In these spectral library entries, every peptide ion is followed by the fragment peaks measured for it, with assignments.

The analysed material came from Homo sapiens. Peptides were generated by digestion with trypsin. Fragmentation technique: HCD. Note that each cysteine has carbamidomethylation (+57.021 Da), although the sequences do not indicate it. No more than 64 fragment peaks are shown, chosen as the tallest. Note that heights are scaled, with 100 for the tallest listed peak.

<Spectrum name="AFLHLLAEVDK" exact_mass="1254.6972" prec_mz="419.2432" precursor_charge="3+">
<mz>110.0725 120.0820 129.1034 130.0874 147.1140 149.0246 166.0624 173.0932 178.1349 185.1299 191.1194 199.1825 201.0886 219.1147 223.1570 226.1204 227.1768 233.1666 234.1257 244.1307 245.1145 251.1522 262.1417 298.2134 298.7006 314.1735 334.2205 346.2272 361.2109 364.2369 392.2318 398.2220 413.2415 415.1855 427.2576 435.2729 441.2657 453.7596 462.7645 469.2592 472.2448 477.3220 490.2555 501.7886 511.3079 512.3050 519.3068 526.3294 537.3230 554.3478 561.2925 564.3196 582.3438 592.8393 593.3449 624.3940 663.3828 674.3766 677.4028 695.4275 778.4150 787.4617 824.4724 924.5252</mz>
<intensity>35 100 17 14 21 24 15 5 6 2 69 4 12 9 25 8 4 9 19 6 4 75 40 3 2 5 17 8 25 27 2 23 4 2 5 4 2 2 72 9 9 2 18 5 8 4 22 2 5 2 43 6 11 9 10 4 4 40 5 9 5 63 4 12</intensity>
<label>"Imm-H" "Imm-F" "y1-H2O" "y1-NH3" "y1" "" "" "internal AE-CO" "" "internal LA" "a2" "internal LL-CO" "internal AE" "b2" "internal LH-CO" "" "internal LL" "" "" "y2-H2O" "y2-NH3" "internal LH" "y2" "internal LLA" "" "internal LAE" "" "" "y3" "internal LHL" "" "internal FLH" "prec-H2O^3+" "internal AEVD" "internal LLAE" "internal HLLA" "a4" "y8-H2O^2+" "y8^2+" "b4" "y4-H2O" "internal LHLL" "y4" "" "internal FLHL" "" "y9^2+" "" "" "a5" "y5" "" "b5" "y10^2+" "y10^2+ 13C" "" "" "y6" "" "b6" "" "y7" "" "y8"</label>
</Spectrum>
ID confidence: 99%

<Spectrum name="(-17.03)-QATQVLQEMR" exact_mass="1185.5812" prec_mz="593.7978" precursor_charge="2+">
<mz>101.0710 110.0714 115.0867 119.0815 120.0808 129.1022 136.0758 143.1180 147.1125 155.0813 158.0923 175.1188 182.1287 183.0763 183.1128 185.0921 186.0873 200.1392 202.0818 212.1029 228.1342 230.1134 238.1185 242.1498 246.1559 256.1290 258.1083 266.1136 266.1501 271.1766 283.1402 284.1242 284.1606 289.1328 301.1507 306.1594 371.1926 384.1880 394.1723 400.1655 412.1829 417.1912 435.2024 435.2720 448.2187 466.2278 483.2568 511.2508 545.2510 546.2343 550.2976 563.2606 641.3074 659.3177 676.3451 700.4545 775.4139 800.5234 881.4381 886.4464 887.5579 903.4730 983.6039 984.6057</mz>
<intensity>20 4 3 11 8 8 3 3 3 6 13 44 4 14 5 3 3 4 3 20 3 36 4 7 4 4 6 20 5 4 27 20 7 7 14 39 8 4 25 5 28 3 19 6 6 3 4 12 4 10 3 40 4 4 100 5 45 3 3 12 4 7 3 5</intensity>
<label>"Imm-Q" "" "" "" "" "" "" "" "" "a2" "y1-NH3" "y1" "" "b2" "" "" "" "internal QV-CO" "" "internal TQ-H2O" "internal QV" "internal TQ" "" "internal LQ" "" "a3" "internal QE" "b3-H2O" "" "" "internal ATQ-H2O" "b3" "" "y2-NH3" "internal ATQ" "y2" "internal LQE" "a4" "b4-H2O" "" "b4" "y3-H2O" "y3" "" "" "" "a5" "b5" "y4-H2O" "y4-NH3" "" "y4" "" "y5-NH3" "y5" "" "y6" "" "b8" "y7-NH3" "" "y7" "" ""</label>
</Spectrum>
ID confidence: 99%

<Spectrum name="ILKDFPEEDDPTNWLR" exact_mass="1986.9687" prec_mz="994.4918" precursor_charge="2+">
<mz>120.0812 121.0288 126.0554 129.1026 136.0759 147.1132 167.0344 175.1193 186.0759 197.0447 199.1809 204.0871 226.1190 227.1753 230.1139 242.1865 244.1296 244.1653 251.1507 274.0923 288.2035 292.1031 355.2708 357.2130 376.1868 385.2084 391.1984 398.2185 419.1923 452.2873 470.2979 474.2843 504.2823 532.2775 557.2900 586.1985 589.3738 617.3669 686.8143 717.9072 745.3729 759.8464 760.3500 786.4261 840.3560 881.4078 892.4408 901.4540 937.9484 969.5357 985.4881 1016.4821 1017.4923 1145.5237 1183.6306 1202.5601 1274.5642 1304.6357 1371.6196 1389.5004 1518.6876 1625.8900 1633.7163 1761.8016</mz>
<intensity>6 7 7 77 5 6 9 14 5 5 18 10 10 11 8 13 11 6 7 32 6 8 5 5 5 6 17 6 5 9 47 4 7 18 4 6 18 41 4 4 5 5 7 91 5 36 5 20 8 21 5 9 12 7 6 12 8 10 100 6 23 4 23 5</intensity>
<label>"Imm-F" "" "" "" "" "" "" "y1" "" "" "a2" "" "" "b2" "" "internal LK" "internal KD" "" "" "" "y2" "" "b3" "internal LKD" "" "" "internal KDF" "" "" "b4-H2O" "b4" "y3" "internal LKDF" "" "" "internal PEEDD" "a5" "b5" "" "" "" "y12^2+" "y12^2+ 13C" "y6" "" "y14^2+" "" "y7" "y15^2+" "" "prec-H2O^2+" "y8" "" "y9" "" "b10" "y10" "" "y11" "" "y12" "" "y13" "y14"</label>
</Spectrum>
ID confidence: 99%

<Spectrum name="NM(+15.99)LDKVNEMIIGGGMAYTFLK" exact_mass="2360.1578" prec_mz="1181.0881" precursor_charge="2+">
<mz>120.0808 126.0549 129.1022 130.0864 136.0758 138.0550 144.0657 147.1128 168.0659 170.0924 181.0606 186.0758 198.0873 204.0867 221.1287 226.1184 233.1646 244.0943 244.1292 245.0593 249.1229 260.1969 262.0854 298.1495 311.1711 374.1453 375.1236 375.1729 394.1755 407.2649 426.1946 456.1414 488.2154 490.1965 508.3129 602.7866 603.2946 618.2957 635.3532 636.3417 653.3624 671.3776 689.3658 699.3484 700.3405 717.3574 742.4142 830.4099 831.4072 880.4084 896.4442 930.4709 960.4495 987.5015 1027.5063 1044.5197 1091.4875 1140.5729 1157.6041 1204.5709 1270.6918 1401.7183 1644.8174 1645.8090</mz>
<intensity>23 45 57 18 18 100 13 32 31 16 25 20 20 62 8 13 8 10 14 13 14 32 98 8 24 11 10 22 10 32 12 11 11 24 41 8 8 10 26 14 36 27 8 12 8 23 19 8 11 10 9 9 8 16 9 58 9 12 35 11 18 13 14 16</intensity>
<label>"Imm-F" "" "y1-H2O" "y1-NH3" "Imm-Y" "" "" "y1" "" "" "" "" "b2-CH4SO" "" "internal TF-CO" "" "" "internal NE" "internal DK" "b2-NH3" "internal TF" "y2" "b2" "" "b3-CH4SO" "" "" "b3" "" "y3" "" "" "internal NEMI" "b4" "y4" "b10^2+" "" "b5" "" "" "y5-H2O" "y5" "a6" "b6-H2O" "b6-NH3" "b6" "y6" "" "b7" "" "b8-CH4SO" "y8" "b8" "y9" "" "y10" "b9" "y11-NH3" "y11" "b10" "y12" "y13" "y15" "y15 13C"</label>
</Spectrum>
ID confidence: 99%

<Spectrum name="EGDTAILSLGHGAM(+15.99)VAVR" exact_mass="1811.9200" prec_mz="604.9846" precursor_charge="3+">
<mz>102.0555 103.0397 110.0719 120.0813 133.0862 136.0760 157.1339 169.0611 171.0768 173.1288 175.1193 185.1287 187.1445 189.0873 195.0880 199.0719 199.1809 201.1238 215.1393 217.0823 227.1757 284.0880 284.1608 296.1974 302.1712 314.2075 341.1094 367.1253 385.1358 396.7277 410.1673 425.2382 428.7265 438.1623 439.7189 456.1729 457.2376 481.7803 513.7797 525.2966 547.2480 557.2961 572.8338 581.8392 613.8383 638.3820 646.3170 655.3896 670.3804 705.8989 719.3882 770.4232 792.4495 793.3857 849.4707 856.4468 906.4705 907.4733 913.4689 962.5554 1007.5211 1008.5243 1049.5870 1113.5861</mz>
<intensity>20 12 27 18 11 17 14 31 12 100 41 14 25 13 15 11 15 42 13 11 11 26 23 12 19 11 13 93 71 21 29 18 54 67 15 39 30 13 23 36 16 81 13 51 92 25 27 54 46 20 68 18 19 47 36 19 12 18 43 11 25 32 19 14</intensity>
<label>"a1" "" "Imm-H" "" "" "" "" "b2-H2O" "" "" "y1" "" "" "" "" "" "" "" "" "" "" "b3-H2O" "" "internal ILS-H2O" "" "internal ILS" "" "" "b4-H2O" "y8-CH4SO^2+" "" "y9-CH4SO^2+" "y8^2+" "" "" "b5-H2O" "y9^2+" "y10-CH4SO^2+" "y10^2+" "y11-CH4SO^2+" "" "y11^2+" "" "y12-CH4SO^2+" "y12^2+" "y13-CH4SO^2+" "" "y7-CH4SO" "y13^2+" "y14^2+" "y7" "" "y8-CH4SO" "" "y9-CH4SO" "y8" "" "" "y9" "y10-CH4SO" "" "" "y11-CH4SO" "y11"</label>
</Spectrum>
ID confidence: 99%

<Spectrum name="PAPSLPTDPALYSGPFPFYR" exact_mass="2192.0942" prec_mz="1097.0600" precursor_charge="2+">
<mz>110.0719 120.0813 126.0551 129.1028 136.0760 138.0552 141.1024 147.1134 157.0974 167.0820 168.0663 169.0979 169.1338 175.1197 183.1496 185.0924 186.0762 199.1079 204.0870 211.1445 226.1196 238.1191 252.1707 256.1302 266.1502 270.1812 280.1657 282.1809 284.1234 296.1248 298.1762 314.1347 335.1720 341.2181 343.2343 348.1573 351.2032 353.1823 366.1389 370.1075 420.2613 427.2223 438.2714 441.1418 448.2575 456.3191 466.2665 482.2268 565.2850 582.3045 595.3090 611.3023 826.4267 883.4536 970.4794 996.5700 1033.4645 1133.5458 1246.6428 1247.6270 1317.6438 1414.7192 1529.7338 1727.8488</mz>
<intensity>7 12 11 8 4 41 17 6 9 35 11 36 4 8 6 31 8 5 21 6 4 8 6 7 5 12 61 11 4 9 22 25 25 4 7 4 13 21 5 8 7 7 21 8 19 5 7 5 6 13 6 11 7 11 22 5 4 22 9 6 5 100 7 40</intensity>
<label>"" "Imm-F" "" "" "Imm-Y" "" "a2" "" "internal PS-CO" "internal PS-H2O" "" "b2" "" "y1" "internal LP-CO" "internal PS" "" "internal PT" "" "internal LP" "" "internal APS-H2O" "" "internal APS" "b3" "" "internal PSL-H2O" "internal PAL" "internal DPA" "internal PTD-H2O" "internal PSL" "internal PTD" "b4-H2O" "" "" "" "" "b4" "" "" "" "internal LPTD" "a5" "" "b5-H2O" "" "b5" "internal PTDPA" "y4-NH3" "y4" "internal PTDPAL" "internal PSLPTD" "y6" "y7" "y8" "" "" "y9" "" "" "" "y12" "y13" "y15"</label>
</Spectrum>
ID confidence: 99%